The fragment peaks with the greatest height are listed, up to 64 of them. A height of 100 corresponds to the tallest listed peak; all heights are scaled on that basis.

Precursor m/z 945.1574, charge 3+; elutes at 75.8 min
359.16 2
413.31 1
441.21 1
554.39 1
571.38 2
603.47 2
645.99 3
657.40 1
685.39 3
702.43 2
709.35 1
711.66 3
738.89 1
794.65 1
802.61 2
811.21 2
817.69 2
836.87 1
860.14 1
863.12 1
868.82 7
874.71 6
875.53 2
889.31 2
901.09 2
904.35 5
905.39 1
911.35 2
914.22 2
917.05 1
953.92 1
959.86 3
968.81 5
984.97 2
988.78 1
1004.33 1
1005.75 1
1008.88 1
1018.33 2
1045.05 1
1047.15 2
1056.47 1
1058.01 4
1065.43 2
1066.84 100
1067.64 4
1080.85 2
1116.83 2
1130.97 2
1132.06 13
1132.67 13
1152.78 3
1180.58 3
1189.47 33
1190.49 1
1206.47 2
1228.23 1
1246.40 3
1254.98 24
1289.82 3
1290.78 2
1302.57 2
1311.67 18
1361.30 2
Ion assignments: 685.39 b6-NH3 | 711.66 y19+++ | 874.71 y23+++ | 968.81 y17++ | 1018.33 y18++ | 1066.84 y19++ | 1132.06 y20++ | 1152.78 y10 | 1189.47 y21++ | 1254.98 y22++ | 1289.82 y11 | 1290.78 y11 isotope
Ranked matches:
1) LVLMNMPVAEDMTVHFTSTLMALIR	0.99
Modified residues: none; Elemental formula: C125H209N31O35S4; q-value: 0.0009; Residues whose order the peaks leave open: L1-V2, A9-V14, F16-R25

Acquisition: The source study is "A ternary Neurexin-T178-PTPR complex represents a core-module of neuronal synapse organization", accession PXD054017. The study's record names Mus musculus and Rattus norvegicus. Conditions of this sample: material: brain membrane fraction; treatment: affinity purification with anti-CAC1E; method: Orbitrap Elite, CID top10. The enzyme used for digestion was trypsin. The method of fragmentation was CID. MS2 resolution: low (0.5 m/z tolerance).